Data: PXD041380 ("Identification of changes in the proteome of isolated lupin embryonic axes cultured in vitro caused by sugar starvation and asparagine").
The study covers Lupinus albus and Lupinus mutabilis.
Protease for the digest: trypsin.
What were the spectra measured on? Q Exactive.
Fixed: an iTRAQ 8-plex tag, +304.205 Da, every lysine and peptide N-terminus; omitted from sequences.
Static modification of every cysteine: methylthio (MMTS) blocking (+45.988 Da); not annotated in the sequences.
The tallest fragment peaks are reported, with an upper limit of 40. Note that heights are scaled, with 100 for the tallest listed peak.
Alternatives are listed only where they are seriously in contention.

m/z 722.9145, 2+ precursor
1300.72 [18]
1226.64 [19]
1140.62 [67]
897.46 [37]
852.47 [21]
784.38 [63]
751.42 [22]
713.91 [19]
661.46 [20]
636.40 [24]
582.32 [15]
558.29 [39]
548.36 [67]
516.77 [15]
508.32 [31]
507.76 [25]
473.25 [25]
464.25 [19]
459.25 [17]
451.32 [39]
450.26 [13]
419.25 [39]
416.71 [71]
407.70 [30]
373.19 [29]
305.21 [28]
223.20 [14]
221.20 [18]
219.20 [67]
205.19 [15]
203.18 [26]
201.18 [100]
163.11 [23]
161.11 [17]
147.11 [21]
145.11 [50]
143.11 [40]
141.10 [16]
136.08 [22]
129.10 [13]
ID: NYSDLPK - 0.99
Modified residues: only the fixed ones; Chemical formula: C51[13C]14H105N15[15N]2O19; Calculated monoisotopic mass: 1443.8183 Da; Precursor mass error: -2.7 ppm; Intensity explained: 22%; Backbone bonds with an ion: 5 of 6; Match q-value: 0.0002; Measured neutral mass: 1443.814 Da; Residues the ladder does not order: S3-D4
Peak annotations:
136.08 → Y immonium
305.21 → intact tag
419.25 → b(1)
451.32 → y(1)
582.32 → b(2)
661.46 → y(3)
713.91 → precursor-H2O++
784.38 → b(4)
897.46 → b(5)